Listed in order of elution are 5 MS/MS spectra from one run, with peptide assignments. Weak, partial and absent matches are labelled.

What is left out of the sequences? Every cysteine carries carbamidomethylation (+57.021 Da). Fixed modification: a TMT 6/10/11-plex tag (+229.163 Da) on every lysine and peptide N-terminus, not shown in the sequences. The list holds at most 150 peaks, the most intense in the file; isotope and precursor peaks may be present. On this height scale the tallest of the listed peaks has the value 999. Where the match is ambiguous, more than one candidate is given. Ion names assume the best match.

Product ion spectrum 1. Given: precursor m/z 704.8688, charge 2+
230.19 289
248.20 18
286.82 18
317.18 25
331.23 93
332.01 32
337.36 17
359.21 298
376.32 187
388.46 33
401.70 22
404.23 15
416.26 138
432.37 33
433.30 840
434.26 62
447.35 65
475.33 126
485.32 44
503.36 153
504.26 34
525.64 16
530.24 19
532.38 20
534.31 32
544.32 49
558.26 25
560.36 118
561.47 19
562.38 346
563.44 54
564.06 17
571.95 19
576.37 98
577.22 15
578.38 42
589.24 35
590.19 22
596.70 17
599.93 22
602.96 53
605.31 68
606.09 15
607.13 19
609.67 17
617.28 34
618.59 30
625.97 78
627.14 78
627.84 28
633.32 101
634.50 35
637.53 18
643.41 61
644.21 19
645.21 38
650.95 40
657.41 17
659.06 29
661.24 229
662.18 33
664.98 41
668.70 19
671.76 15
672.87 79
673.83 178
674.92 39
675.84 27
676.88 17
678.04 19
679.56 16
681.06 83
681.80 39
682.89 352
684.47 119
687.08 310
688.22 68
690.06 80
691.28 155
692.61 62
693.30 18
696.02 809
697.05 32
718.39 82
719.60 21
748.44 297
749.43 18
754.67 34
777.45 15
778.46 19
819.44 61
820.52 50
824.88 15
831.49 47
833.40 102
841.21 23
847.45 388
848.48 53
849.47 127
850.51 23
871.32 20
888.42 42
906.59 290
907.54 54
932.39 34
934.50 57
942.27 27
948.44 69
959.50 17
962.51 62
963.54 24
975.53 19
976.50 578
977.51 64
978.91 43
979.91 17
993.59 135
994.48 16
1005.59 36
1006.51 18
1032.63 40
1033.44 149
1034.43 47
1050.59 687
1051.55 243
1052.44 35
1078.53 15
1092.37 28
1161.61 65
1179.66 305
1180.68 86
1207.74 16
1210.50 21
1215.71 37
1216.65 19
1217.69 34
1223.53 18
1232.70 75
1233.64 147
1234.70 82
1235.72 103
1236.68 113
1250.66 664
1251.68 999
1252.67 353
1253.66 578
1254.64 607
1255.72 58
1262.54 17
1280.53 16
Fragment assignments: 331.23 a1, 359.21 b1, 376.32 y1, 416.26 b2, 433.30 y2, 434.26 y2 13C, 475.33 a3, 485.32 b3-H2O, 503.36 b3, 504.26 b3 13C, 544.32 y3-H2O, 560.36 b4, 561.47 b4 13C, 562.38 y3, 563.44 y3 13C, 643.41 b5-H2O, 644.21 b5-H2O 13C, 661.24 b5, 662.18 b5 13C, 691.28 y4, 696.02 parent-H2O 2+, 718.39 b6, 748.44 y5, 749.43 y5 13C, 819.44 a7, 831.49 y6-H2O, 847.45 b7, 848.48 b7 13C, 849.47 y6, 850.51 y6 13C, 888.42 y7-H2O, 906.59 y7, 907.54 y7 13C, 948.44 a8, 976.50 b8, 977.51 b8 13C, 993.59 y8, 994.48 y8 13C, 1032.63 y9-H2O, 1033.44 b9, 1034.43 b9 13C, 1050.59 y9, 1051.55 y9 13C
Best candidate: EGSGTGEEGK
Certainty: 99%
Other possibilities: none in contention
Backbone bonds with an ion: 9 of 9
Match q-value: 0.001
Protein match: Exocyst complex component 8 (Exoc8, Q6PGF7)
Residues: 140-149

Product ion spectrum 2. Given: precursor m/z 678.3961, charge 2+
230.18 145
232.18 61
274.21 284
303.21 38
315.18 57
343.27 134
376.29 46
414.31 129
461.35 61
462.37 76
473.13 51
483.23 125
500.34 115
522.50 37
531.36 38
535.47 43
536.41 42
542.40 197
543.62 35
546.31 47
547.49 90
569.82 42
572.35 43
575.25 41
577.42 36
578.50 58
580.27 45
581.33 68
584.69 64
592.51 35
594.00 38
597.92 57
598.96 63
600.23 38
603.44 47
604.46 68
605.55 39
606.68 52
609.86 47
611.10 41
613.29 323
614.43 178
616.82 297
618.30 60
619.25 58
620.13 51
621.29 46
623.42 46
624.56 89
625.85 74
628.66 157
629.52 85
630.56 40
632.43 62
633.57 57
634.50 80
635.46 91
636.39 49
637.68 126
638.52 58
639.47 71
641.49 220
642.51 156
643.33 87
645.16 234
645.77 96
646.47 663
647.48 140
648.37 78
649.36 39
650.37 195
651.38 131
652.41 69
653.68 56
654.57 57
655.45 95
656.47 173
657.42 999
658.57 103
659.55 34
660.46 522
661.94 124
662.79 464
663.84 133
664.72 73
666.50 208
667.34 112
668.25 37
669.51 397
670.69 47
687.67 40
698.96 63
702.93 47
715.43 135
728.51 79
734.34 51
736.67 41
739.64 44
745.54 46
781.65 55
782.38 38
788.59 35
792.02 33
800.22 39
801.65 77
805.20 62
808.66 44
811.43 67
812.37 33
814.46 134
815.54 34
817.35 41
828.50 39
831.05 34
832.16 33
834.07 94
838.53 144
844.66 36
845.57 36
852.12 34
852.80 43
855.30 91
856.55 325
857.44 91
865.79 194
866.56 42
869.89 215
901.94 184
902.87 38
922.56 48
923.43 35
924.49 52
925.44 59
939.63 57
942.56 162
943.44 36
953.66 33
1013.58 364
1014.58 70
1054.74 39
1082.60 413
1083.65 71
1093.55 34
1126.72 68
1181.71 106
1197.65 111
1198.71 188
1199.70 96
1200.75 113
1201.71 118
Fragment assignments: 274.21 y2, 343.27 b1, 414.31 b2, 500.34 y4, 542.40 b3, 623.42 b4-H2O, 641.49 b4, 669.51 parent-H2O 2+, 715.43 y6, 728.51 b5, 814.46 y7, 815.54 y7 13C, 838.53 b6-H2O, 856.55 b6, 857.44 b6 13C, 924.49 y8-H2O, 942.56 y8, 943.44 y8 13C, 953.66 b7, 1013.58 y9, 1014.58 y9 13C, 1082.60 b8, 1083.65 b8 13C, 1181.71 b9
Best candidate: LAQVSQPEVR
Certainty: 99%
Other possibilities: none in contention
Backbone bonds with an ion: 9 of 9
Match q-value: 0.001
Protein match: RIKEN cDNA 2900026A02 gene (2900026A02Rik, A0A1B0GR85)
Residues: 896-905

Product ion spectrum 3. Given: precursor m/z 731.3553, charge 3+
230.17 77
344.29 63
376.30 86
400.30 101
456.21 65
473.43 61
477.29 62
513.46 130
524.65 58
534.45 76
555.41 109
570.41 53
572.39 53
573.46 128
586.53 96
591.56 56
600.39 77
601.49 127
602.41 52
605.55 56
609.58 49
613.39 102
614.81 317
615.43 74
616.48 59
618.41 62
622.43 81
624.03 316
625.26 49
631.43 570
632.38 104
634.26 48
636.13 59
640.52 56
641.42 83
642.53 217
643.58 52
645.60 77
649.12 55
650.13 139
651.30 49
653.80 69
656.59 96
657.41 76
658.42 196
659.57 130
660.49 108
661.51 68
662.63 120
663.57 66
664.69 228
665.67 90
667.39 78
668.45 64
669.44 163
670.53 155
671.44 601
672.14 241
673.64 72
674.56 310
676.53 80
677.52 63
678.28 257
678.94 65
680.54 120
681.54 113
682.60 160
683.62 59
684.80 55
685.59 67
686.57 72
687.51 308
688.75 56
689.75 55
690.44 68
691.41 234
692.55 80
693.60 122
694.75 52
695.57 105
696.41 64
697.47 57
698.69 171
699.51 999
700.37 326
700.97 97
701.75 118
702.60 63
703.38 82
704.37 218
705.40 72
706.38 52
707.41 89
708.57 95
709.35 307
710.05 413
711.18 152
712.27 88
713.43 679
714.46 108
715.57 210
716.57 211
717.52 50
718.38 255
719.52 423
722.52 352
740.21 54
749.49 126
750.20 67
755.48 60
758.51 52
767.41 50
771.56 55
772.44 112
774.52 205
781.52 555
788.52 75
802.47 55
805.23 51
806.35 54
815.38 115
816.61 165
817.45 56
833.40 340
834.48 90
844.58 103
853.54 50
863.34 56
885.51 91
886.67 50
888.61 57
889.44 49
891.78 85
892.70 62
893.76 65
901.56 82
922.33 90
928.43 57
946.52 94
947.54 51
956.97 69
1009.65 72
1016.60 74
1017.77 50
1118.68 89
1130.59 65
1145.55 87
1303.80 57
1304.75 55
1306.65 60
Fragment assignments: 400.30 b2, 477.29 y4, 534.45 y5, 573.46 b9 2+, 586.53 b4, 613.39 y6-H2O, 614.81 b10-H2O 2+, 624.03 b10 2+, 631.43 y6, 632.38 y6 13C, 671.44 b11-H2O 2+, 680.54 b11 2+, 715.57 b5, 718.38 y7, 772.44 b13-H2O 2+, 781.52 b13 2+, 815.38 y8-H2O, 833.40 y8, 834.48 y8 13C, 844.58 b6, 853.54 y16 2+, 901.56 b7, 946.52 y9, 947.54 y9 13C, 1016.60 b8, 1017.77 b8 13C, 1145.55 b9
Best candidate: VASVEEGDETLDSPGSQSR
Certainty: 99%
Other possibilities: none in contention
Backbone bonds with an ion: 14 of 18
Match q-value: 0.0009
Protein match: 1-phosphatidylinositol 4,5-bisphosphate phosphodiesterase eta-2 (Plch2, A2AP18)
Residues: 674-692

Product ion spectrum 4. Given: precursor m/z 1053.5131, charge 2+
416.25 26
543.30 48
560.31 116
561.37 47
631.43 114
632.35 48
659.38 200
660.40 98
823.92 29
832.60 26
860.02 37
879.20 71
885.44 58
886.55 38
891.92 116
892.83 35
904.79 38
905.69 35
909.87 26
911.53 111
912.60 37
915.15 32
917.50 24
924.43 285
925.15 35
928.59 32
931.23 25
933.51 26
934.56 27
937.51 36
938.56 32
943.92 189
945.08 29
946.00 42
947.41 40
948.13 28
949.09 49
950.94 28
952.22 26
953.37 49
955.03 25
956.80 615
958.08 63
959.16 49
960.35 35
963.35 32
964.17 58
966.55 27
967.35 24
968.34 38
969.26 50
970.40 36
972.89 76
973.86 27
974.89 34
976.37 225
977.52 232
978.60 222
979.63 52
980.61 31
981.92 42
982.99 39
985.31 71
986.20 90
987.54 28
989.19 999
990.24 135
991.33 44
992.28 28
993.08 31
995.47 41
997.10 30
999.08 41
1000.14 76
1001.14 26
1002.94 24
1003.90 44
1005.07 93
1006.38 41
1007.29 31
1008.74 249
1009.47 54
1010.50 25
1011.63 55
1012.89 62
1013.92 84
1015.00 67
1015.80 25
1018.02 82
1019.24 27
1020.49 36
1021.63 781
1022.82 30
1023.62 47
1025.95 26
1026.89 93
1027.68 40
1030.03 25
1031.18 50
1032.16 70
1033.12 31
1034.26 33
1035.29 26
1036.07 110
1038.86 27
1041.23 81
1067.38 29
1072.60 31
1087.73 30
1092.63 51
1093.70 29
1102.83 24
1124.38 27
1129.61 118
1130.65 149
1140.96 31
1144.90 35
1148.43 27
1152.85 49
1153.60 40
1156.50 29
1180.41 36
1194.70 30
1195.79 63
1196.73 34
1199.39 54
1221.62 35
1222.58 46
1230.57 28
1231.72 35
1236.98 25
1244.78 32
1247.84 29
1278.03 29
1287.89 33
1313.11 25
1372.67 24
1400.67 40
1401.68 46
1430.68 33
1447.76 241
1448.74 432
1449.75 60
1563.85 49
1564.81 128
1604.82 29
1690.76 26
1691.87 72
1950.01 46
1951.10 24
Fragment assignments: 416.25 b2, 543.30 y5, 560.31 b4, 561.37 b4 13C, 631.43 a5, 659.38 b5, 660.40 b5 13C, 885.44 b7, 886.55 b7 13C, 977.52 y9, 1092.63 y10, 1093.70 y10 13C, 1129.61 b9, 1221.62 y11, 1230.57 b10, 1400.67 b12, 1430.68 y13-NH3, 1447.76 y13, 1563.85 b13, 1690.76 y16
Best candidate: GESGVPEEDTGLYPSSPR
Certainty: 90%
Other possibilities: none in contention
Backbone bonds with an ion: 9 of 17
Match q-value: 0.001
Protein match: LysM and putative peptidoglycan-binding domain-containing protein 1 (Lysmd1, Q9D0E3)
Residues: 178-195

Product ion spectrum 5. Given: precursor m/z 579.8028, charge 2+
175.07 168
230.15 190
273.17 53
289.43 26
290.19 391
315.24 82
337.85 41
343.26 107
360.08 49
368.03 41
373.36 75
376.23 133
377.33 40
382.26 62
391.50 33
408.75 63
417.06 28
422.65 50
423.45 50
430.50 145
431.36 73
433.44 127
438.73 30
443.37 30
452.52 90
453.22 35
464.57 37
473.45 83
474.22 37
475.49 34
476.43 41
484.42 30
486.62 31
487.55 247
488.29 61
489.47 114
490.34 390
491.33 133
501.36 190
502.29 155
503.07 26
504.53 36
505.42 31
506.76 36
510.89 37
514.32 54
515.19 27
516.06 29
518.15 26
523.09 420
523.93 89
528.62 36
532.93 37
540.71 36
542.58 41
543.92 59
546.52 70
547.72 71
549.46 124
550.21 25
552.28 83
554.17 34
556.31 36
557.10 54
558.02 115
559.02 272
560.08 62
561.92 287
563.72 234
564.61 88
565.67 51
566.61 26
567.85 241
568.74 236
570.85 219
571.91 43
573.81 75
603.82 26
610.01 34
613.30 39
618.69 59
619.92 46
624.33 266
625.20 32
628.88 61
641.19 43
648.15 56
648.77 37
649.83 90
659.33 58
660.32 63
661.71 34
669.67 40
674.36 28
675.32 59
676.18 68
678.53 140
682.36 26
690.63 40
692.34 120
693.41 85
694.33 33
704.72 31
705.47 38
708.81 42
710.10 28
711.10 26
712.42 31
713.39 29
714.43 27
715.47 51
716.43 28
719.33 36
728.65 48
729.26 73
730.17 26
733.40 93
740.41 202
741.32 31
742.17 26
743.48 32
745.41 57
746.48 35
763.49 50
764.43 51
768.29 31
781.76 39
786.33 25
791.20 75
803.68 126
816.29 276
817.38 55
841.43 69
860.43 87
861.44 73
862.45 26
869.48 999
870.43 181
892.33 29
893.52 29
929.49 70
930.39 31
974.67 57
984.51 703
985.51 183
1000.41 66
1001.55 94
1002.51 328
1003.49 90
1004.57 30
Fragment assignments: 175.07 y1, 273.17 y2-NH3, 290.19 y2, 315.24 a1, 343.26 b1, 549.46 a3, 570.85 parent-H2O 2+, 740.41 b4, 741.32 b4 13C, 816.29 y6, 817.38 y6 13C, 869.48 b5, 870.43 b5 13C, 984.51 b6, 985.51 b6 13C
Best candidate: ISFYEDR
Certainty: 75%
Other possibilities: none in contention

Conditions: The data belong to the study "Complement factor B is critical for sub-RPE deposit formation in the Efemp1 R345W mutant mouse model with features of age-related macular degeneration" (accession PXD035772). The material is from Mus musculus. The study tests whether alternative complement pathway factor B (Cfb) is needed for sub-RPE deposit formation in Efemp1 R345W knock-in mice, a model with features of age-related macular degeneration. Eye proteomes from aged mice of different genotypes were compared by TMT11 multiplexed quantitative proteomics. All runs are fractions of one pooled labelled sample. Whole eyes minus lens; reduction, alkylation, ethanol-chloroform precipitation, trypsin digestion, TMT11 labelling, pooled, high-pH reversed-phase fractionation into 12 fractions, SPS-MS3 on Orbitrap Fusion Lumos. Proteins were proteolysed with trypsin. Data were collected with CID fragmentation on Orbitrap Fusion Lumos. Expect fragment mass errors of up to 0.5 m/z.